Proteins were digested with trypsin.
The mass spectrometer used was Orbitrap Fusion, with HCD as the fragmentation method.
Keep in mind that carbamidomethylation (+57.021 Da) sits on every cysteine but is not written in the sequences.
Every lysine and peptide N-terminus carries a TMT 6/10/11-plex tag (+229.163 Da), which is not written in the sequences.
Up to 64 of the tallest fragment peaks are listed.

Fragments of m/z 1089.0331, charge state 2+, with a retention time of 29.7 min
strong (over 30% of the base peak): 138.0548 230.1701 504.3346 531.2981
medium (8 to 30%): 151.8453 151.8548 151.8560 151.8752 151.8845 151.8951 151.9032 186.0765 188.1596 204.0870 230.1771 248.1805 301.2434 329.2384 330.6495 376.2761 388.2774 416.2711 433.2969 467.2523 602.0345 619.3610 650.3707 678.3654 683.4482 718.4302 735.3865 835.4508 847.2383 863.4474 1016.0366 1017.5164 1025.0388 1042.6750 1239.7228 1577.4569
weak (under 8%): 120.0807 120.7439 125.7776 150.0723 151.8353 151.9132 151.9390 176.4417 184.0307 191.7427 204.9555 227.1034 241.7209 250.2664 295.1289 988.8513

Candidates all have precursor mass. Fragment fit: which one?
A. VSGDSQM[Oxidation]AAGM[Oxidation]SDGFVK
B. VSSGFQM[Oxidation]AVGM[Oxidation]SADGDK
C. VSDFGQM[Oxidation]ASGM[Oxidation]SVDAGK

Selected: C, VSDFGQM[Oxidation]ASGM[Oxidation]SVDAGK. Ion types: b and y; matched: 3 for A, 4 for B and 11 for C.

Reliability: almost certain
Fragment ions: {"376.28": "y1", "433.30": "y2", "504.33": "y3", "619.36": "y4", "718.43": "y5", "329.24": "b1", "416.27": "b2", "531.30": "b3", "678.37": "b4", "735.39": "b5", "863.45": "b6", "1017.52": "b8-CH4SO", "301.24": "a1", "388.28": "a2", "650.37": "a4", "835.45": "a6", "120.08": "F immonium", "230.17": "cleaved tag"}